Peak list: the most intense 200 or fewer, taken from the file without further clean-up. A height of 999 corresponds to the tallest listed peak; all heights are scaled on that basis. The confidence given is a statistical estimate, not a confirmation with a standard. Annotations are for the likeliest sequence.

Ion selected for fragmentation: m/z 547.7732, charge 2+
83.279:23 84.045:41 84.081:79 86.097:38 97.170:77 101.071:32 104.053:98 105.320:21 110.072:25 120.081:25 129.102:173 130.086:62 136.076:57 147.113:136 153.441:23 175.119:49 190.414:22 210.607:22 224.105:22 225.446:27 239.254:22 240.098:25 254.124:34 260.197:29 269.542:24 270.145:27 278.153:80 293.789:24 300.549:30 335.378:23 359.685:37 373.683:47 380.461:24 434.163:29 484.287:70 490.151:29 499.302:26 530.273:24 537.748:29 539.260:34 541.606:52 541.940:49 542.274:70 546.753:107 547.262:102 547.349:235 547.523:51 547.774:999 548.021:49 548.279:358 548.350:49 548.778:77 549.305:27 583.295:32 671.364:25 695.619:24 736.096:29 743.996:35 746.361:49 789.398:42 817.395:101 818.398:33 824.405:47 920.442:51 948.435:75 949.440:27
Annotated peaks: 147.113 = y1 +K | 278.153 = y2 +M | 824.405 = y7 | 583.295 = b5 | 746.361 = b6 +Y | 373.683 = b6 2+ | 817.395 = b7 +A | 948.435 = b8 +M | 129.102 = y1-H2O | 130.086 = y1-NH3 | 254.124 = b2-NH3 | 789.398 = a7 | 920.442 = a8 | 539.260 = precursor-NH3 2+ | 547.774 = precursor 2+ | 84.081 = imm K-NH3 | 104.053 = imm M | 136.076 = imm Y | 548.279 = precursor 2+ 13C | 548.778 = precursor 2+ 13C2 | 818.398 = b7 13C | 949.440 = b8 13C
Assignment: NRPTNYAMK, 98%
PTMs: none
Theoretical neutral mass: 1093.5339 Da
Precursor error: -1.8 ppm
Cleavages seen: 5 of 8
Observed mass: 1093.532 Da

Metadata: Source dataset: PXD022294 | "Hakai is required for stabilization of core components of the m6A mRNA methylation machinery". The sample is from Drosophila melanogaster. Experimental condition: strain: S2R+; material: cells; genotype: control knockdown (lacZ dsRNA). Digested with trypsin. Mass spectrometer Q Exactive Plus, fragmentation HCD.